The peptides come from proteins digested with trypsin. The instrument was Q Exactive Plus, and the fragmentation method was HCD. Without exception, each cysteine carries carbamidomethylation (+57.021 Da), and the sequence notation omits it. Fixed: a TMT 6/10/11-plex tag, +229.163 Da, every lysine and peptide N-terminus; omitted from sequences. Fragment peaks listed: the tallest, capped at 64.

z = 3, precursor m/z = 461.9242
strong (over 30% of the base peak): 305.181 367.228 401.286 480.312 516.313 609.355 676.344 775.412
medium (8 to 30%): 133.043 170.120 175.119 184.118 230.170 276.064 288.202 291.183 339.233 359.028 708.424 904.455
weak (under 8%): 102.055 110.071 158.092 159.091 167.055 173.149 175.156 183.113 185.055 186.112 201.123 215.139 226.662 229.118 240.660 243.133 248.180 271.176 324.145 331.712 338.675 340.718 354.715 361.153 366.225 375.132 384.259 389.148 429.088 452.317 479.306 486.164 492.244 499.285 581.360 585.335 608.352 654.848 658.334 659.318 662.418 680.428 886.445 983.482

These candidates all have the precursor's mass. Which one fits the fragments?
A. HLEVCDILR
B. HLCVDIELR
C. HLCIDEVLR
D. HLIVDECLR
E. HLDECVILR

Selected: A, HLEVCDILR. Tally of matched b and y ions: 18 for A, 7 for B, 8 for C, 7 for D and 10 for E.

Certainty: very strong, 99%
Fragment matches: b1+ 367.23, y5+ 676.34, b3+ 609.36, b2+ 480.31, y4+ 516.31, y3+ 401.29, b3++ 305.18, y6+ 775.41, y1+ 175.12, whole tag 230.17, y2+ 288.20, a1+ 339.23, CD internal 276.06, immonium C(cam) 133.04, b4+ 708.42, y7+ 904.46, b1++ 184.12, EVC internal 389.15, y2-NH3+ 271.18, y7-H2O+ 886.45, b2++ 240.66, a3+ 581.36, y5-NH3+ 659.32, VCD internal 375.13, EV-CO internal 201.12, a2+ 452.32, LE internal 243.13, b4++ 354.72, y1-NH3+ 158.09, immonium E 102.06, EV internal 229.12, a4+ 680.43, y5++ 338.68, immonium H 110.07, b6++ 492.24, b6+ 983.48, LE-CO internal 215.14, y4-NH3+ 499.29, y3-NH3+ 384.26, y5-H2O+ 658.33